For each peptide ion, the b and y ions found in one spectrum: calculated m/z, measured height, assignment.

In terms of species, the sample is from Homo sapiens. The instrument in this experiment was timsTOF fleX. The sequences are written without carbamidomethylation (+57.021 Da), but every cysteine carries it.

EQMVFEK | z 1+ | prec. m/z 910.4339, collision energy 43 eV
[764.328] 100.0 b6, [635.286] 90.8 b5, [488.217] 75.9 b4, [653.333] 74.7 y5, [258.108] 65.5 b2, [389.149] 59.8 b3, [423.224] 58.6 y3, [522.292] 20.7 y4

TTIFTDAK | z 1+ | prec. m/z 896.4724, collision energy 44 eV
[795.425] 100.0 y7, [564.303] 93.7 b5, [679.330] 76.6 b6, [694.377] 63.1 y6, [581.293] 60.4 y5, [750.367] 9.0 b7, [434.225] 8.1 y4

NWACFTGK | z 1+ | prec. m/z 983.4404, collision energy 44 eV
[452.250] 100.0 y4, [372.167] 99.0 b3, [683.318] 56.7 y6, [301.130] 53.6 b2, [780.313] 51.6 b6, [837.335] 50.5 b7, [612.281] 49.5 y5, [869.397] 48.5 y7
[679.266] 36.1 b5

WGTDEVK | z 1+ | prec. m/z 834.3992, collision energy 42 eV
[589.225] 100.0 b5, [688.294] 84.3 b6, [375.224] 77.5 y3, [345.156] 75.3 b3, [490.251] 43.8 y4, [246.181] 41.6 y2, [648.320] 32.6 y6, [591.298] 31.5 y5

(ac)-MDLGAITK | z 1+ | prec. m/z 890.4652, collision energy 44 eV
[459.191] 100.0 b4, [432.282] 85.4 y4, [744.360] 70.8 b7, [643.312] 50.0 b6, [717.414] 48.8 y7, [602.387] 42.7 y6, [530.228] 11.0 b5

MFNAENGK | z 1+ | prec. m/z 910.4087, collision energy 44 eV
[318.177] 100.0 y3, [464.196] 97.5 b4, [447.220] 81.0 y4, [593.239] 73.4 b5, [393.159] 70.9 b3, [632.300] 70.9 y6, [518.257] 67.1 y5, [764.303] 54.4 b7
[707.282] 46.8 b6, [779.368] 26.6 y7

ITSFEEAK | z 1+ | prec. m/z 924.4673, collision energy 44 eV
[811.383] 100.0 y7, [707.325] 89.8 b6, [778.362] 89.8 b7, [623.304] 76.8 y5, [476.235] 66.7 y4, [710.336] 44.9 y6

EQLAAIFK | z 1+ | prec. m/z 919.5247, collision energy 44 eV
[626.351] 100.0 b6, [513.267] 97.7 b5, [407.265] 95.4 y3, [549.340] 95.4 y5, [790.482] 79.3 y7, [371.193] 77.0 b3, [478.302] 50.6 y4, [773.419] 46.0 b7
[442.230] 36.8 b4